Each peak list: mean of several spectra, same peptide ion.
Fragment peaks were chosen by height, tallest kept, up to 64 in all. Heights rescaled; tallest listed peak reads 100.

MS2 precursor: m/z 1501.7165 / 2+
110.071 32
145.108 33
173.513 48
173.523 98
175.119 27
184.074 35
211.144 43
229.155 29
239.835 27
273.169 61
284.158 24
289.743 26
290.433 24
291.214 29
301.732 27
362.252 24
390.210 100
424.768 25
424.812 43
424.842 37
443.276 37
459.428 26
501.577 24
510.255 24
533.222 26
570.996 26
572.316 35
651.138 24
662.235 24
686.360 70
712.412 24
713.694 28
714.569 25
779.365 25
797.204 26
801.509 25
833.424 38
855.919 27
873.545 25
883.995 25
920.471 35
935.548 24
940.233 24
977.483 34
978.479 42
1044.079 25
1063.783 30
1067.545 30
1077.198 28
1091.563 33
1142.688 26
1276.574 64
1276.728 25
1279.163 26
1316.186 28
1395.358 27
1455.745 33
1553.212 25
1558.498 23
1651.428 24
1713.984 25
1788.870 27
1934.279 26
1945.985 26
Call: [+144.1021]-QLGENFSGIYC[+57.0215]SLLPLGC[+57.0215]WSADSQR
Probability: 90%
Molecular formula: C128[13C]3H200N35[15N]O41S2
Calculated mass: 3001.4184 Da
Matched intensity: 28%
Residues whose order the peaks leave open: L2-G3, I9-L14, P15-D22, S23-Q24
Peak labels:
110.071 32 unknown
145.108 33 cleaved tag
173.513 48 unknown
173.523 98 unknown
175.119 27 y1
184.074 35 unknown
211.144 43 unknown
229.155 29 unknown
239.835 27 unknown
273.169 61 b1
284.158 24 unknown
289.743 26 unknown
290.433 24 unknown
291.214 29 unknown
301.732 27 unknown
362.252 24 unknown
390.210 100 y3
424.768 25 unknown
424.812 43 unknown
424.842 37 unknown
443.276 37 b3
459.428 26 unknown
501.577 24 unknown
510.255 24 unknown
533.222 26 unknown
570.996 26 unknown
572.316 35 b4
651.138 24 unknown
662.235 24 unknown
686.360 70 b5
712.412 24 unknown
713.694 28 unknown
714.569 25 unknown
779.365 25 unknown
797.204 26 unknown
801.509 25 unknown
833.424 38 b6
855.919 27 unknown
873.545 25 unknown
883.995 25 unknown
920.471 35 b7
935.548 24 unknown
940.233 24 unknown
977.483 34 b8
978.479 42 b8 isotope
1044.079 25 unknown
1063.783 30 unknown
1067.545 30 unknown
1077.198 28 unknown
1091.563 33 unknown
1142.688 26 unknown
1276.574 64 y11
1276.728 25 unknown
1279.163 26 unknown
1316.186 28 unknown
1395.358 27 unknown
1455.745 33 unknown
1553.212 25 unknown
1558.498 23 unknown
1651.428 24 unknown
1713.984 25 unknown
1788.870 27 unknown
1934.279 26 unknown
1945.985 26 unknown

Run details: The biological material was derived from Plasmodium falciparum. Fragmentation type: HCD.